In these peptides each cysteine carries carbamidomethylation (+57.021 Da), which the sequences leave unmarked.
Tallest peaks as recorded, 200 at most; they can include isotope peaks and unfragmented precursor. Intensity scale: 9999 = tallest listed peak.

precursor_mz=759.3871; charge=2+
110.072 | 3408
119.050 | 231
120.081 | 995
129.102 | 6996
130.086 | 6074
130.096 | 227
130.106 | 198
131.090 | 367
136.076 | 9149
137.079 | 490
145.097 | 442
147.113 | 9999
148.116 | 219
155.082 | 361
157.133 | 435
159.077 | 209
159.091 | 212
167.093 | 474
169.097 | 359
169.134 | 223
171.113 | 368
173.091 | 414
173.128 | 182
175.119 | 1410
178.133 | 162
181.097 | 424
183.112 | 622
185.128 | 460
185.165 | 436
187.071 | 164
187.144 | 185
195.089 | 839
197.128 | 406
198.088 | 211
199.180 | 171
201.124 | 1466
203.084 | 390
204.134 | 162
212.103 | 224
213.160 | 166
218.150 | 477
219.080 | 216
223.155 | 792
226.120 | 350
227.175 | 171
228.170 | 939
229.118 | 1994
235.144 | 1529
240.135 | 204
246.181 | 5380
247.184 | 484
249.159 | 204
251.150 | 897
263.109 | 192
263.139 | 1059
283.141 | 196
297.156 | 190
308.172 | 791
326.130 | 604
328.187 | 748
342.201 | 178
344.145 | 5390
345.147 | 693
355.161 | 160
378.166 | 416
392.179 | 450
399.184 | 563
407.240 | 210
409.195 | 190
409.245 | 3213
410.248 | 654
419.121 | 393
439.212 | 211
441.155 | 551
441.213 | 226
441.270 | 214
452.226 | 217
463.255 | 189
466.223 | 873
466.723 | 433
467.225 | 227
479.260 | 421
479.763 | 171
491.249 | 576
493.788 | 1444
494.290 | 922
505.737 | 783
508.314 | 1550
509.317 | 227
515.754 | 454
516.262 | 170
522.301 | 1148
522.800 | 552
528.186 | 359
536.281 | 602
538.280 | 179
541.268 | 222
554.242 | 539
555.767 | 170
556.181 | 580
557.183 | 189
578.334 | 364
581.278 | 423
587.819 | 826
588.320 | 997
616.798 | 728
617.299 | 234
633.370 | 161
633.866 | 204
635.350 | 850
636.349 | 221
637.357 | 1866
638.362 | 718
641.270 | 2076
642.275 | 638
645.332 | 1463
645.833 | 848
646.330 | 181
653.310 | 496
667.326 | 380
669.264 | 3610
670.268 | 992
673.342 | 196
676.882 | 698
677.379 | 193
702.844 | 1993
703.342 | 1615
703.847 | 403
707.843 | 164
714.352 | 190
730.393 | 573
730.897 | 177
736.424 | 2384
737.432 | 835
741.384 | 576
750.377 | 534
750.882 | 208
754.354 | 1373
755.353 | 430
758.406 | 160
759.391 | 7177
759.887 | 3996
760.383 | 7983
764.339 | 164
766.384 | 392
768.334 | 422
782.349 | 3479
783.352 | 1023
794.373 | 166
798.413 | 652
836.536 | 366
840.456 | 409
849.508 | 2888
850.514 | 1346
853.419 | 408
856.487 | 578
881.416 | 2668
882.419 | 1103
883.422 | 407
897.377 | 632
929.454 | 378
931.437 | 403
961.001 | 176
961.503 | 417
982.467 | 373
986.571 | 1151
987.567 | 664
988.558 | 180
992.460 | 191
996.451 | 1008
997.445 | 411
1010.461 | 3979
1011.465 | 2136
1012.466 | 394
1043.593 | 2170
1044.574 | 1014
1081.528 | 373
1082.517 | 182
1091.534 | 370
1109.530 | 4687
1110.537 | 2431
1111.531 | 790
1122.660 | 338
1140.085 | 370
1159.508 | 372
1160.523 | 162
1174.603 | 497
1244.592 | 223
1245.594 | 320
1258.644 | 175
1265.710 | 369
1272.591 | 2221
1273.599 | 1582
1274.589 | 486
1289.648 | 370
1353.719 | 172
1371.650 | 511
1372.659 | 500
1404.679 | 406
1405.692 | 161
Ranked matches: {"IDDMGHLVEVYVK": 0.99}
Mods: none | Molecular formula: C68H108N16O21S | Monoisotopic mass: 1516.7596 Da | Error: +0.1 ppm | Cleavages seen: 12 of 12 | Protein match: Arginine--tRNA ligase (argS, Q1D785) | Protein's organism: Myxococcus xanthus | Observed mass: 1516.760 Da | Order not fixed by the main ion series: none
Ion assignments:
147.113,y1
136.076,immonium Y
759.391,p++
129.102,y1-H2O
130.086,y1-NH3
344.145,b3
246.181,y2
1109.530,b10
759.887,p++ isotope
1010.461,b9
669.264,b6
782.349,b7
110.072,immonium H
409.245,y3
849.508,y7
881.416,b8
1110.537,b10 isotope
736.424,y6
1272.591,b11
1043.593,y9
1011.465,b9 isotope
641.270,a6
229.118,b2
702.844,y12++
637.357,y5
703.342,y12++ isotope
1273.599,b11 isotope
508.314,y4
235.144,int(VY-CO)
201.124,a2
645.332,y11++
493.788,y8++
754.354,a7
850.514,y7 isotope
986.571,y8
522.301,y9++
882.419,b8 isotope
263.139,int(VY)
783.352,b7 isotope
588.320,y10++ isotope
670.268,b6 isotope
228.170,y2-H2O
494.290,y8++ isotope
251.150,int(HL)
645.833,y11++ isotope
195.089,int(GH)
737.432,y6 isotope
587.819,y10++
223.155,int(HL-CO)
308.172,int(GHL)
1111.531,b10 2nd isotope
505.737,b9++
328.187,int(VEV)
638.362,y5 isotope
345.147,b3 isotope
987.567,y8 isotope
410.248,y3 isotope
642.275,a6 isotope
326.130,int(MGH)
491.249,int(VEVY)
522.800,y9++ isotope
441.155,int(DMGH)
750.377,p-H2O++
1371.650,b12
1372.659,b12 isotope
137.079,immonium Y isotope
247.184,y2 isotope
167.093,int(GH-CO)
392.179,int(EVY)
185.165,int(LV-CO)
755.353,a7 isotope
479.260,int(HLVE)
853.419,a8
883.422,b8 2nd isotope
1404.679,y12
703.847,y12++ 2nd isotope
1012.466,b9 2nd isotope
419.121,int(DDMG)
1081.528,a10
982.467,a9
1289.648,y11
131.090,y1-NH3 isotope
1245.594,a11 isotope
509.317,y4 isotope
441.213,b8++
1244.592,a11
148.116,y1 isotope
441.270,int(LVEV)
439.212,int(MGHL)
407.240,int(GHLV)
750.882,p-H2O++ isotope
130.106,y1-H2O isotope
992.460,b9-H2O
646.330,y11++ 2nd isotope
342.201,int(LVE)
213.160,int(LV)
764.339,b7-H2O
1405.692,y12 isotope

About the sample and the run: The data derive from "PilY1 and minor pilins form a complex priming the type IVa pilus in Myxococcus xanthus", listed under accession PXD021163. organism=Myxococcus xanthus DK 1622. Recorded for this sample: strain: DK1622 derivative. enzyme=trypsin. The instrument in this experiment was Q Exactive.